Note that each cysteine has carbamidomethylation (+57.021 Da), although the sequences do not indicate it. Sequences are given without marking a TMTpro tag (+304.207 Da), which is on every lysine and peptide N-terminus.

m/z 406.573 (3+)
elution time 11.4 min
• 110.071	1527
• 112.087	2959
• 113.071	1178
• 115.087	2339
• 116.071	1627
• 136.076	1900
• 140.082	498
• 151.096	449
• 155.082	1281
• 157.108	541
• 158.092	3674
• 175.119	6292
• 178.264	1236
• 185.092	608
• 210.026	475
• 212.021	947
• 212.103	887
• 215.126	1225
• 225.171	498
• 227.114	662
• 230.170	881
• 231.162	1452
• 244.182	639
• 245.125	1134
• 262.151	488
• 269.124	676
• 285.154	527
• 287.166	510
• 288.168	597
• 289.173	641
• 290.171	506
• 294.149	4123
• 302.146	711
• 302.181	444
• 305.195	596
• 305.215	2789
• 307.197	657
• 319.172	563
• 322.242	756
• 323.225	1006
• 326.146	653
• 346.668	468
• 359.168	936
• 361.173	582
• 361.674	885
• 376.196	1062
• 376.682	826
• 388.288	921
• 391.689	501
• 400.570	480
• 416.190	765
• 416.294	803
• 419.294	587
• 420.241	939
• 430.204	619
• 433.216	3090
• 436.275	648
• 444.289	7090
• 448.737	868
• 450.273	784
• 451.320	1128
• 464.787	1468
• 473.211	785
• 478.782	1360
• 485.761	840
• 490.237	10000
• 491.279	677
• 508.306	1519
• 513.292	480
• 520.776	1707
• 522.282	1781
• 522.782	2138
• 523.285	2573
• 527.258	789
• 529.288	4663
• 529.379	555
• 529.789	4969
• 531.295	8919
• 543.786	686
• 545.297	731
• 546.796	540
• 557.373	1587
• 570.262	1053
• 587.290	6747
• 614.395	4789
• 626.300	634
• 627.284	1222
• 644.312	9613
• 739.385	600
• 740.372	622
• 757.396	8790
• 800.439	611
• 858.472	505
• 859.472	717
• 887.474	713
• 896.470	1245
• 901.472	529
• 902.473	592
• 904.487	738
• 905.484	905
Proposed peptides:
* RLGPGGGGSR: 99%
Modifications: only the fixed ones
Matched intensity: 51%
Backbone bonds with an ion: 9 of 9
Organism: Mus musculus
Precursor neutral mass: 1216.697 Da
Assignments: imm. R-NH3 112.087, int GP 155.082, y1-H2O 157.108, y1-NH3 158.092, y1 175.119, int GPG 212.103, b1 2+ 231.162, y2-NH3 245.125, y2 262.151, int GPGG 269.124, y7 2+ 294.149, y3-NH3 302.146, whole tag 305.215, y3 319.172, int PGGGG 326.146, y4-NH3 359.168, y4 376.196, precursor-H2O 3+ 400.570, y5-NH3 416.190, y5 433.216, b7 2+ 450.273, y6-NH3 473.211, b8 2+ 478.782, y6 490.237, b9-H2O 2+ 513.292, b2-NH3 557.373, y7-NH3 570.262, y7 587.290, b3-NH3 614.395, y8-H2O 626.300, y8-NH3 627.284, y8 644.312, y9-H2O 739.385, y9-NH3 740.372, y9 757.396

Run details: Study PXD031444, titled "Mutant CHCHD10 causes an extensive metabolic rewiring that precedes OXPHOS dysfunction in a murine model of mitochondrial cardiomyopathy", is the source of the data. The sample material stems from Mus musculus. The sample was digested using trypsin. Mass spectrometer: Orbitrap Fusion Lumos. Fragmentation method: HCD.